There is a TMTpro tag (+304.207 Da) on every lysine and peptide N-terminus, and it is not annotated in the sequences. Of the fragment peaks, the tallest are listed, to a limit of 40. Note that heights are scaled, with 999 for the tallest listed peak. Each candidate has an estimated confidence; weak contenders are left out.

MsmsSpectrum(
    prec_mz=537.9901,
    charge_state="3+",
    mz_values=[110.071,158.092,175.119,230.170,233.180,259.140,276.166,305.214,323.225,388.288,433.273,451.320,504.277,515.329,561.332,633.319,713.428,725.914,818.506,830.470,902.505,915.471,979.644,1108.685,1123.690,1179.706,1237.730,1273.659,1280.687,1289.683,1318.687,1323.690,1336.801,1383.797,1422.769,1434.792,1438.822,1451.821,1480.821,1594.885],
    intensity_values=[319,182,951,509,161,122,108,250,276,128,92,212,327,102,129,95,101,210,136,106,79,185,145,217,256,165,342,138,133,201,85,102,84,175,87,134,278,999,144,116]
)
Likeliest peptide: ELKEEVTR
Estimated probability: 99%
Mods: only the fixed ones
Calculated monoisotopic mass: 1610.9489 Da
Mass error: -0.2 ppm
Intensity explained: 33%
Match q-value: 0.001
Source protein: Kinesin-like protein KIF1B (Kif1b, Q60575)
Position in protein: 371-378
Measured neutral mass: 1610.948 Da
Annotated peaks: 175.119 = y1; 276.166 = y2; 504.277 = y4; 633.319 = y5; 979.644 = b3; 1108.685 = b4; 1237.730 = b5; 1336.801 = b6; 158.092 = y1-NH3; 259.140 = y2-NH3; 305.214 = tag ion

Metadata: Biological source: Mus musculus. Sample conditions: strain: C57BL/6J; genotype: wild type; mixed in run: ages 6, 15, 24 and 30 months. The protease used was trypsin. Instrument of acquisition: Orbitrap Fusion Lumos.